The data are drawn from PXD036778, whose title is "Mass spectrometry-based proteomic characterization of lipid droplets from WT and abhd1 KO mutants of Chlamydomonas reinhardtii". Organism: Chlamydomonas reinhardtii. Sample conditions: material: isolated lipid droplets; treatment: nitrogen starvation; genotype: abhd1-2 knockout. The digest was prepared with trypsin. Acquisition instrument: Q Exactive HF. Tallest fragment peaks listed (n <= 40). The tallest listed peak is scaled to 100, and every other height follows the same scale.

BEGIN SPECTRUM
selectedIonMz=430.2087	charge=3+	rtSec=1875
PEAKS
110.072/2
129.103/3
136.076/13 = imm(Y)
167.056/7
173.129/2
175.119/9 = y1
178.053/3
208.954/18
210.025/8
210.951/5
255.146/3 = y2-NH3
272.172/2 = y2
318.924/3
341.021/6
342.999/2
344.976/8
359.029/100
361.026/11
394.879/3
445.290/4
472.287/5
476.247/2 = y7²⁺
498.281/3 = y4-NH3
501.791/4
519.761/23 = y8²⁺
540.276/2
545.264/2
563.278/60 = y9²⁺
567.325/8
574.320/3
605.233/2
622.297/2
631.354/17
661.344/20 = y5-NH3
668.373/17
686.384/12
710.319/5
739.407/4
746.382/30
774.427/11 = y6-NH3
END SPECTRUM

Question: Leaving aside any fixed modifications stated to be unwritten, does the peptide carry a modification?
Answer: Yes. To be listed: carbamidomethylation on C4.

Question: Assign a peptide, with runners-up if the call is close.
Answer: YSSC(+57.02)LYRSPR
Match confidence: confident

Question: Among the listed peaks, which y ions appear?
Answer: y1, y2, y7, y8 and y9.

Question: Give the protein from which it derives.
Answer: Uncharacterized protein (CHLRE_09g398700v5, A0A2K3DCZ6), residues 107 to 116.

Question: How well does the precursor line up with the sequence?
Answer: Computed m/z 430.2083, giving +1.0 ppm error.

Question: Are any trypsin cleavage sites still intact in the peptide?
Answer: No cut occurred after R7, so the count is 1.